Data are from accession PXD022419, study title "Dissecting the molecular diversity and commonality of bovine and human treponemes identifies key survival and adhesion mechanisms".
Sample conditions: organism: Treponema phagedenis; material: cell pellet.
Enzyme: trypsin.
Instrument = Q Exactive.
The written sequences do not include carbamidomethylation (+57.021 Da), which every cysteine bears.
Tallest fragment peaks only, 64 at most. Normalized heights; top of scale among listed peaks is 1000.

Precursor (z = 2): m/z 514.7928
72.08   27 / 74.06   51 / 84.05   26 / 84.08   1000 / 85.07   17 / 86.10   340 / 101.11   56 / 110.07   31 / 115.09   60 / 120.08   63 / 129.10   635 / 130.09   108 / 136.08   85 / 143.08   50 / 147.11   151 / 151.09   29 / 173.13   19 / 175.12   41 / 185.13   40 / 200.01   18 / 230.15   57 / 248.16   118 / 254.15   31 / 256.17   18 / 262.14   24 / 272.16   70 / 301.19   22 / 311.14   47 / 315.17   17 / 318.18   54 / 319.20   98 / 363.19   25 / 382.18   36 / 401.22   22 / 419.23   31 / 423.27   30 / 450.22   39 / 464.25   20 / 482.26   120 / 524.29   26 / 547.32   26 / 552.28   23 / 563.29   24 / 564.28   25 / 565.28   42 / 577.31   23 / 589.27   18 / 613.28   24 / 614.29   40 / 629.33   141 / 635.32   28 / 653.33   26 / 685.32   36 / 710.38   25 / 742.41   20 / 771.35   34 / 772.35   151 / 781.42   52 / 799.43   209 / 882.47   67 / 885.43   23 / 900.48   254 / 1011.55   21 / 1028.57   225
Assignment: KTGIFYATK
P(correct): 99%
Other candidates: nothing close
Modifications: none; Error: +0.8 ppm; Intensity explained: 79%; Bonds covered: 8 of 8; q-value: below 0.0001; Protein match: Flavodoxin (FUT82_06030, A0A0B7GVF8); Protein positions: 3-11; Order taken from the database: none
Assignments: 147.11 = y1 +K | 248.16 = y2 +T | 319.20 = y3 +A | 482.26 = y4 +Y | 629.33 = y5 +F | 315.17 = y5^2 | 742.41 = y6 +I | 799.43 = y7 +G | 900.48 = y8 +T | 230.15 = b2 +KT | 547.32 = b5 +GIF | 710.38 = b6 +Y | 781.42 = b7 +A | 882.47 = b8 +T | 129.10 = y1-H2O | 130.09 = y1-NH3 | 301.19 = y3-H2O | 464.25 = y4-H2O | 101.11 = a1 | 1028.57 = parent | 254.15 = int(TGI-H2O) | 272.16 = int(TGI) | 318.18 = int(GIF) | 382.18 = int(FYA) | 419.23 = int(TGIF) | 74.06 = imm T | 84.08 = imm K-NH3 | 86.10 = imm L/I | 120.08 = imm F | 136.08 = imm Y
Likely also present: AALSAYSTDK [z=2] - 143.08 = b2 | 256.17 = b3 | 262.14 = y2 | 363.19 = y3 | 450.22 = y4 | 613.28 = y5 | 771.35 = y7